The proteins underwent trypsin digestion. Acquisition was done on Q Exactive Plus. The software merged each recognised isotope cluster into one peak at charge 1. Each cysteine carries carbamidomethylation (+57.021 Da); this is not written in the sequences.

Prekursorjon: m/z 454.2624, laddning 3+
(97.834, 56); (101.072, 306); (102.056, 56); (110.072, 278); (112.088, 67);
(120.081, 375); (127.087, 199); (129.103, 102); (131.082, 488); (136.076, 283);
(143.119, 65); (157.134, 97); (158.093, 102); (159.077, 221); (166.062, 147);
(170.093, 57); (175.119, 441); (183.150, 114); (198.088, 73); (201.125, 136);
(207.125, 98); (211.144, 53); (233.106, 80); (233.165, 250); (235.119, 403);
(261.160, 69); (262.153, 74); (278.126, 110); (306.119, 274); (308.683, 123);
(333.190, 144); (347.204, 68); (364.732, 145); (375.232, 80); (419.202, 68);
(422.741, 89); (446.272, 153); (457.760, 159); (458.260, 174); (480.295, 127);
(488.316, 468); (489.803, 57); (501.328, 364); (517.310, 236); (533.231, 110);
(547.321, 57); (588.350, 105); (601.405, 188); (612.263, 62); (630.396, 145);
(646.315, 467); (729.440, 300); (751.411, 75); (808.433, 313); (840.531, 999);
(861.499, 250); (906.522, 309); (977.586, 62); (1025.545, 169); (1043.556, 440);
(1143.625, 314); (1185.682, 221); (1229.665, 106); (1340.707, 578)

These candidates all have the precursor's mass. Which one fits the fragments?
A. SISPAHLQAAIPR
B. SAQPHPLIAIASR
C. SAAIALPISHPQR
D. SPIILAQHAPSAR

It is B, SAQPHPLIAIASR.

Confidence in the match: confident
Peak assignments: 175.119: y1, 262.153: y2, 333.190: y3, 446.272: y4, 517.310: y5, 630.396: y6, 840.531: y8, 977.586: y9, 159.077: b2, 422.741: b8(2+), 458.260: b9(2+), 158.093: y1-NH3, 480.295: y9-H2O(2+), 1185.682: y11-NH3, 131.082: a2, 101.072: imm. Q, 110.072: imm. H, 112.088: imm. R-NH3